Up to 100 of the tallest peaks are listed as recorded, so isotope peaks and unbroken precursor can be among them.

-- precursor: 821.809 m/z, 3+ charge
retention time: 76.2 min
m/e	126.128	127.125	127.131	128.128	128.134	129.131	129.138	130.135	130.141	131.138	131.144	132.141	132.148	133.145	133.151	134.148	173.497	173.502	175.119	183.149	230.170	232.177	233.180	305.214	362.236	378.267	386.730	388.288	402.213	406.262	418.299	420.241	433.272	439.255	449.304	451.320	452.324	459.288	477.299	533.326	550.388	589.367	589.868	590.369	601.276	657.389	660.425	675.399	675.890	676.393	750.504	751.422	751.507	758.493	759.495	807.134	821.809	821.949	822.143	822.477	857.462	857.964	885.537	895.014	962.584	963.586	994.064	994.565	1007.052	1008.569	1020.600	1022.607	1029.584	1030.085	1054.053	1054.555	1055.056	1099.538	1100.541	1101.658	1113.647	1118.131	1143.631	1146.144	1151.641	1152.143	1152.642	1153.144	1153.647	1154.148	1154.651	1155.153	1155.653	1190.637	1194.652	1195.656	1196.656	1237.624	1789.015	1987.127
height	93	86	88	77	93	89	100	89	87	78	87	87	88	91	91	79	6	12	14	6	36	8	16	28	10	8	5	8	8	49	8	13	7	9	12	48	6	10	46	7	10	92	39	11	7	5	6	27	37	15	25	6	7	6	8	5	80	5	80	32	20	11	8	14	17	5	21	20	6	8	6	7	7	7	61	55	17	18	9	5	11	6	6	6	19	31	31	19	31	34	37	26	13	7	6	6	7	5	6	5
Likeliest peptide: [TMTpro]-TAPTPLLDTMRPDSLVK[TMTpro] (confidence 99%)
Mods: a TMTpro tag on the N-terminus and a TMTpro tag on K17
Elemental formula: C97[13C]14H189N23[15N]4O32S
Intensity explained: 72%
Cleavages seen: 10 of 16
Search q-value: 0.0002
Observed mass: 2462.405 Da
Residues whose order the peaks leave open: P3-T4, P5-L6, L7-D8, T9-R11, S14-L15
Fragment annotation:
451.320	y_1
550.388	y_2
750.504	y_4
433.272	y_5 2+
962.584	y_6
675.890	y_9 2+
1789.015	y_13
895.014	y_13 2+
1987.127	y_15
994.064	y_15 2+
1029.584	y_16 2+
406.262	b_1
477.299	b_2
675.399	b_4
885.537	b_6
1113.647	b_8
751.422	b_11 2+
857.462	b_13 2+
1007.052	b_16 2+
1101.658	y_7-NH3
459.288	b_2-H2O
657.389	b_4-H2O
378.267	a_1
449.304	a_2
821.809	precursor 3+
439.255	int(PLLD)
305.214	whole tag
126.128	reporter ion
127.125	reporter ion
127.131	reporter ion
128.128	reporter ion
128.134	reporter ion
129.131	reporter ion
129.138	reporter ion
130.135	reporter ion
130.141	reporter ion
131.138	reporter ion
131.144	reporter ion
132.141	reporter ion
132.148	reporter ion
133.145	reporter ion
133.151	reporter ion
134.148	reporter ion
452.324	y_1 isotope
676.393	y_9 2+ isotope
751.507	y_4 isotope
822.143	precursor 3+ isotope
822.477	precursor 3+ 2nd isotope
857.964	b_13 2+ isotope
963.586	y_6 isotope
994.565	y_15 2+ isotope
1030.085	y_16 2+ isotope

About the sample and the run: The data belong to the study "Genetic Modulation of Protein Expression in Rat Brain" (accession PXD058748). organism=Rattus norvegicus. Conditions of this sample: material: whole brain. The digest was prepared with trypsin. Instrument = Orbitrap Fusion; fragmentation = HCD.